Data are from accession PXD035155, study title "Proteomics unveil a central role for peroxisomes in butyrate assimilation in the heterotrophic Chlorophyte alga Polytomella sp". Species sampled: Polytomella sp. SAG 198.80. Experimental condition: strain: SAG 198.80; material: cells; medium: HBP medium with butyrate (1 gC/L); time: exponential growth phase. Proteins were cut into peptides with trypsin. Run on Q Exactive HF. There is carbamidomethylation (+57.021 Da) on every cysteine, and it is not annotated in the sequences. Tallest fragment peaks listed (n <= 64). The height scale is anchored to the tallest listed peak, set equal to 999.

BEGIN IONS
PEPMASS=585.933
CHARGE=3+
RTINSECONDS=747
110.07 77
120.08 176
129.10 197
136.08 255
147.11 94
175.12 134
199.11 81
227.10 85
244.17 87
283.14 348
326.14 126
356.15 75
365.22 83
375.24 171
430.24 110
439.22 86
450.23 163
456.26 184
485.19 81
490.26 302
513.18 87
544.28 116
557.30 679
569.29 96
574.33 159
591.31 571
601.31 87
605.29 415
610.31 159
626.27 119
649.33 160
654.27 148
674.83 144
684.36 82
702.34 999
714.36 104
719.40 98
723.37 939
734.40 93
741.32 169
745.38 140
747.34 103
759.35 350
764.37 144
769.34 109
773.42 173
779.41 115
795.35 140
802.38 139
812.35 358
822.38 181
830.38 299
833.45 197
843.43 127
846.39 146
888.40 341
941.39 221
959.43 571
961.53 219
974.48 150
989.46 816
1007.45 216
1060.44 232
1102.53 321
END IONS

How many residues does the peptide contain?
Number of residues: 15.

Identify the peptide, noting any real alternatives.
- IDQCHLTGEPDDVTR | 90%

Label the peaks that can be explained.
175.12  y1
375.24  y3
490.26  y4
605.29  y5
702.34  y6
888.40  y8
989.46  y9
1102.53  y10
654.27  b5
626.27  a5
110.07  immonium H

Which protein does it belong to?
Cation-transporting P-type ATPase N-terminal domain-containing protein (PPAR00522_LOCUS716, A0A7S0UJA6, Polytomella parva), residues 295 to 309.

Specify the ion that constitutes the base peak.
At m/z 702.34: y6, corresponding to the last 6 residues (PDDVTR), charge 1+.